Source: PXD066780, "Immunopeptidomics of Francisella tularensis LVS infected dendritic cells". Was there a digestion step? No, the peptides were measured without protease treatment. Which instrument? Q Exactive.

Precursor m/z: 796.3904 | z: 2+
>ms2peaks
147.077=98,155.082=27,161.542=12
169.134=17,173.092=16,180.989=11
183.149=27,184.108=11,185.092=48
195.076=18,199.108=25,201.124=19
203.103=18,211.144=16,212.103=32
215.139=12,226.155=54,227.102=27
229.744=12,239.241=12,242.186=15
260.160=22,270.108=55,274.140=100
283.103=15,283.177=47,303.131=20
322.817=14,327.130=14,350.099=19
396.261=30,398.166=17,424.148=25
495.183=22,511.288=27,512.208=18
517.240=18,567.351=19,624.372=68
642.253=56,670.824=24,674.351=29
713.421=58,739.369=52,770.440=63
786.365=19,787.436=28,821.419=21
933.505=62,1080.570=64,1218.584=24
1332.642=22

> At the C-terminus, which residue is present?
Q, that is, glutamine.

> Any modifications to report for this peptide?
No modification to report.

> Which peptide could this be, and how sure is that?
NPGDGAFYGPKIDIQ
Conf.: 99%

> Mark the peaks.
[(147.077, "y1"), (260.160, "y2"), (713.421, "y6"), (770.440, "y7"), (933.505, "y8"), (1080.570, "y9"), (739.369, "y14++"), (212.103, "b2"), (512.208, "b6"), (195.076, "b2-NH3"), (424.148, "b5-NH3"), (495.183, "b6-NH3"), (642.253, "b7-NH3"), (184.108, "a2"), (270.108, "PGD internal"), (283.177, "GPK internal"), (327.130, "PGDG internal"), (396.261, "GPKI internal"), (398.166, "PGDGA internal"), (567.351, "PKIDI internal")]

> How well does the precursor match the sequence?
The m/z calculates to 796.3912, so the error is -1.0 ppm.